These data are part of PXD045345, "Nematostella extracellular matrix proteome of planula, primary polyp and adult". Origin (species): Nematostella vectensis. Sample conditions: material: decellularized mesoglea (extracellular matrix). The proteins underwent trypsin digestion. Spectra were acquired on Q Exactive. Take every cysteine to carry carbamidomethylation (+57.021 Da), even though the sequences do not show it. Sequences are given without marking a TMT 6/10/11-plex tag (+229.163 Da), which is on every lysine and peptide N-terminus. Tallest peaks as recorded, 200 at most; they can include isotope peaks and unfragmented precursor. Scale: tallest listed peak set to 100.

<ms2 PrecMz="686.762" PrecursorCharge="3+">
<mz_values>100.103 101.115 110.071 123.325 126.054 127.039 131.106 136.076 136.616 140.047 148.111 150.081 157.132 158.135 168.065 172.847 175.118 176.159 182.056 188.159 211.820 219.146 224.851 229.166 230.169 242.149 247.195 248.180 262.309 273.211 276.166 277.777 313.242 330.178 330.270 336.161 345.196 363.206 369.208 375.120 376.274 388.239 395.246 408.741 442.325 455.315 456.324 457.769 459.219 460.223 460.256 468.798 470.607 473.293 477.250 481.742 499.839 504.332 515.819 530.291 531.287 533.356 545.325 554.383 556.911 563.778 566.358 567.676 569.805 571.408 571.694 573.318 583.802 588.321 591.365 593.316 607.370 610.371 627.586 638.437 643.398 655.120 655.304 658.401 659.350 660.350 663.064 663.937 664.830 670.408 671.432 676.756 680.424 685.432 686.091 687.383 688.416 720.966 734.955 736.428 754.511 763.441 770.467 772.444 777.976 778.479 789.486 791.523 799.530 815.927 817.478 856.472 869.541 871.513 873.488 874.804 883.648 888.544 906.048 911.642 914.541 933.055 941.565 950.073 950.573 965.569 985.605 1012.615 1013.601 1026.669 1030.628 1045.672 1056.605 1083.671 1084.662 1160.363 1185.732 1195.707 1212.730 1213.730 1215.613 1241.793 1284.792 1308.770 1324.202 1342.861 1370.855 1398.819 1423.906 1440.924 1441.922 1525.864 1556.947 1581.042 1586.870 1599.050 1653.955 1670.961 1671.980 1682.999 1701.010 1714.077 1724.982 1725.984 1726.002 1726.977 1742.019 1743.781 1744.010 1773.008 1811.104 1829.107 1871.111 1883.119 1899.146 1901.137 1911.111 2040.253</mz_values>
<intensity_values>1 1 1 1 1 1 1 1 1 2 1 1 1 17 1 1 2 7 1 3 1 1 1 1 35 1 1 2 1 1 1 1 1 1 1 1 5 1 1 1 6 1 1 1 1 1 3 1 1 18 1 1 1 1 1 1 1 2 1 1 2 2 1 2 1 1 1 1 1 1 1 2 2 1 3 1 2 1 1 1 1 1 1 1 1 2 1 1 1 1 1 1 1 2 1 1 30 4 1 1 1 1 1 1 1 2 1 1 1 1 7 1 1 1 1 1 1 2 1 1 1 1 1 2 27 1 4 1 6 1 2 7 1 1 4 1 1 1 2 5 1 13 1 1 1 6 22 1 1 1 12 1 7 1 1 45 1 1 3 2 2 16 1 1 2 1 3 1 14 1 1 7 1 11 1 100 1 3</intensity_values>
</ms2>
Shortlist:
1) DDKPVKPSQK - 99%
Modified residues: only the fixed ones
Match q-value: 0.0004
Precursor neutral mass: 2057.264 Da
Fragment matches: [(376.274, "y1 +K"), (504.332, "y2 +Q"), (591.365, "y3 +S"), (688.416, "y4 +P"), (1045.672, "y5 +K"), (1241.793, "y7 +PV"), (1599.050, "y8 +K"), (1714.077, "y9 +D"), (345.196, "b1 +D"), (460.223, "b2 +D"), (817.478, "b3 +K"), (457.769, "b4^2 +P"), (1013.601, "b5 +V"), (1370.855, "b6 +K"), (777.976, "b8^2 +PS"), (1682.999, "b9 +Q"), (670.408, "y4-H2O"), (1581.042, "y8-H2O"), (791.523, "y8-NH3^2"), (789.486, "a3"), (985.605, "a5"), (1342.861, "a6"), (554.383, "internal-KPV"), (911.642, "internal-KPVK"), (230.169, "tag ion")]